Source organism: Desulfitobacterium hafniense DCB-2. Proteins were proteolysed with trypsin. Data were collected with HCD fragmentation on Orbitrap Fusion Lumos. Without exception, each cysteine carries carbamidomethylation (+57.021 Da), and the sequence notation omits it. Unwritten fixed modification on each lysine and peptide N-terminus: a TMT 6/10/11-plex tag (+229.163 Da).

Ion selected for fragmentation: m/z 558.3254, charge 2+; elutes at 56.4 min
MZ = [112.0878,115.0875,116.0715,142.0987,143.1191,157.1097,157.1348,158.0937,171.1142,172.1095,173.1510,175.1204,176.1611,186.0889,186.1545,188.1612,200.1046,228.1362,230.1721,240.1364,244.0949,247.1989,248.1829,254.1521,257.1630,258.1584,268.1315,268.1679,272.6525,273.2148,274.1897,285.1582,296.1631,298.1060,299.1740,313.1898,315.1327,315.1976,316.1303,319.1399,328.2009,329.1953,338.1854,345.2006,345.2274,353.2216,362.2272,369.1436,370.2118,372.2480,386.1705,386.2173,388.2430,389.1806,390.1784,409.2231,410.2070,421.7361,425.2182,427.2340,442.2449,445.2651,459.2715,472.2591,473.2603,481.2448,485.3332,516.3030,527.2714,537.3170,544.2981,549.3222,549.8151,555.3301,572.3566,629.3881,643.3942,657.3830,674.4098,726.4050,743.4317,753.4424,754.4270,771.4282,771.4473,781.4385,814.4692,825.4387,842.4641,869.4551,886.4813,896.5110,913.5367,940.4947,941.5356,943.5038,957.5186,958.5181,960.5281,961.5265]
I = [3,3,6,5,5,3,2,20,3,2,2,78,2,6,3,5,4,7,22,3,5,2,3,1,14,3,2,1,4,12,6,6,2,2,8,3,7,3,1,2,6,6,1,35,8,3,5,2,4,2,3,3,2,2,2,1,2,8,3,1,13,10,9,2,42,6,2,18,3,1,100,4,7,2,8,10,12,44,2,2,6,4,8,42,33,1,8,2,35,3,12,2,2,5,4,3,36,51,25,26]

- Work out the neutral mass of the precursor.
  In daltons, 1114.636, from (m/z − 1.00728) × 2.

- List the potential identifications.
  DQAINAVR (prob. 0.99)

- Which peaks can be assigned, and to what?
  imm(R-NH3): 112.0878
internal-AV-CO: 143.1191
y1-H2O: 157.1097
y1-NH3: 158.0937
internal-AV: 171.1142
internal-QA-CO: 172.1095
y1: 175.1204
internal-NA: 186.0889
internal-QA: 200.1046
internal-IN: 228.1362
tag ion: 230.1721
y2-NH3: 257.1630
y2: 274.1897
internal-NAV: 285.1582
internal-AIN: 299.1740
internal-QAI: 313.1898
y3-NH3: 328.2009
b1: 345.2006
y3: 345.2274
internal-AINA: 370.2118
internal-QAIN: 427.2340
y4-NH3: 442.2449
a2: 445.2651
y4: 459.2715
b2: 473.2603
a3: 516.3030
b3-NH3: 527.2714
b3: 544.2981
precursor-H2O²⁺: 549.3222
precursor-NH3²⁺: 549.8151
y5-NH3: 555.3301
y5: 572.3566
a4: 629.3881
y6: 643.3942
b4: 657.3830
a5: 743.4317
y7-NH3: 754.4270
b5: 771.4282
y7: 771.4473
a6: 814.4692
b6-NH3: 825.4387
b6: 842.4641
a7: 913.5367
b7: 941.5356

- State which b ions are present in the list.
  b1, b2, b3, b4, b5, b6 and b7.